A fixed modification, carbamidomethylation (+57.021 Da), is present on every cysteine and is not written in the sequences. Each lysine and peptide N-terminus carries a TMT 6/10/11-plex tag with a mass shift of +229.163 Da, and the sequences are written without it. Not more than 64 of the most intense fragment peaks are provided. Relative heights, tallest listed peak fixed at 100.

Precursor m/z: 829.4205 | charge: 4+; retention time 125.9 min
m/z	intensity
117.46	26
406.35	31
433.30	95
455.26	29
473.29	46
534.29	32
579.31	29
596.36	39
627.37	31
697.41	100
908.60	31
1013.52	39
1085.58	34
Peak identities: y2 at 433.30; b3 at 473.29; y3 at 596.36; b5 at 627.37; y4 at 697.41; y7 at 1013.52; b11 at 1085.58
Best hit: TAAPGGGSVSAAIAAMGAALGCMVGQMTYGK (60%)

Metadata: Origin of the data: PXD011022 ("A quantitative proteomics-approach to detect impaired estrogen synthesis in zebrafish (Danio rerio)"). Sample: Danio rerio. Sample conditions: material: liver; time: 21 days exposure. Proteins were proteolysed with trypsin. The instrument in this experiment was Q Exactive.